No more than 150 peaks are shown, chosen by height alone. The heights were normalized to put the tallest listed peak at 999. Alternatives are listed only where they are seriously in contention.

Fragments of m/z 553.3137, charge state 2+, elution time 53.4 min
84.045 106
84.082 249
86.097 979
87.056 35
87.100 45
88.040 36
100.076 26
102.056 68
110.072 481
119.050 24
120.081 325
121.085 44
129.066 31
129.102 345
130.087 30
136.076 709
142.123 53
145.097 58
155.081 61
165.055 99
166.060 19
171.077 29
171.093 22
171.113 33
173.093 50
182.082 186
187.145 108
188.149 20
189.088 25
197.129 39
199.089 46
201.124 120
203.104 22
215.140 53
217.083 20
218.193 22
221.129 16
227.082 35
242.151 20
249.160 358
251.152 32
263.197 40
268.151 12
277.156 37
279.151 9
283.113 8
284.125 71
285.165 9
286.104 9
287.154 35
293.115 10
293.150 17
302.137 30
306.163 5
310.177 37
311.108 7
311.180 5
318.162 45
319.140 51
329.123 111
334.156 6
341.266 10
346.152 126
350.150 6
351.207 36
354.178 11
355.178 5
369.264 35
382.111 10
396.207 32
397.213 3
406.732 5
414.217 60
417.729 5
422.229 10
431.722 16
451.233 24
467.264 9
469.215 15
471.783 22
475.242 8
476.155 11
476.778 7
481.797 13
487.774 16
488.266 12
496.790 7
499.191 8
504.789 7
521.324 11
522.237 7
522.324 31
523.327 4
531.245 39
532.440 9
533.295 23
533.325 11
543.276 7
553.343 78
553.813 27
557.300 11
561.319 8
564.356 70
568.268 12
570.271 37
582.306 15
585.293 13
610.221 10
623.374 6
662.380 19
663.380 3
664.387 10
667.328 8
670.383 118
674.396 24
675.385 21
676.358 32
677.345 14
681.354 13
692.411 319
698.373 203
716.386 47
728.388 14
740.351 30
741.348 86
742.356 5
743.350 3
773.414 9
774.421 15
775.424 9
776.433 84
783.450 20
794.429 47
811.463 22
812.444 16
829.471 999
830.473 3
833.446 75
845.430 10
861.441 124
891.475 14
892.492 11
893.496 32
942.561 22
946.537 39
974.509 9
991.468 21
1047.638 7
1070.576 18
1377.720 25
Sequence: YIHQRYIL (very strong)
Calculated monoisotopic mass: 1104.6080 Da
Error: +4.4 ppm
Protein: Cyclin-dependent kinase 14 (CDK14, O94921)
Residues: 246-253
Organism: Homo sapiens
Observed mass: 1104.613 Da
Order taken from the database: none
Annotation: 829.471 y6, 86.097 imm. L/I, 136.076 imm. Y, 110.072 imm. H, 249.160 a2, 692.411 y5, 698.373 b5, 861.441 b6, 670.383 a5, 84.045 imm. Q-NH3, 833.446 a6, 564.356 y4, 414.217 b3, 87.100 imm. L/I iso1, 946.537 a7, 277.156 b2, 251.152 int. IH, 396.207 b3-H2O, 942.561 y7, 471.783 y7^2, 675.385 y5-NH3, 812.444 y6-NH3, 487.774 b7^2, 585.293 int. HQRY, 681.354 b5-NH3, 422.229 int. HQR, 974.509 b7, 561.319 int. QRYI, 406.732 y6-NH3^2, 397.213 b3-H2O iso1, 830.473 y6 iso1

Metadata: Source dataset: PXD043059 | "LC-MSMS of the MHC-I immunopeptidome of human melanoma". Sample origin: Homo sapiens. Sample details: extract: MHC class I immunoprecipitated peptides. The peptides were analyzed without enzymatic digestion. Mass spectrometer used: orbitrap.